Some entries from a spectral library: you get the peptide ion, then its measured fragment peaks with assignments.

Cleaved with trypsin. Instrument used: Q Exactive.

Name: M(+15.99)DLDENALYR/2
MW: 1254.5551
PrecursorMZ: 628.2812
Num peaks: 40
143.12 39
156.10 33
175.12 30 y1
186.08 60
199.06 28
213.08 37
224.14 29
244.16 35
245.06 30 b2-H2O
263.06 35 b2
266.11 32
286.14 34
297.15 31
338.18 41 y2
344.15 33
353.22 94
376.15 40 b3
377.15 100
380.19 34
402.15 28
415.23 29
438.24 29
444.21 39
449.25 30
451.27 33 y3
457.25 41
522.30 76 y4
527.17 39
531.29 28
564.31 27
569.29 35
587.28 30
595.69 30
619.32 29 y5-NH3
636.34 36 y5
711.34 34
761.41 31
856.45 35
875.44 35
887.50 31
Reliability: 0.99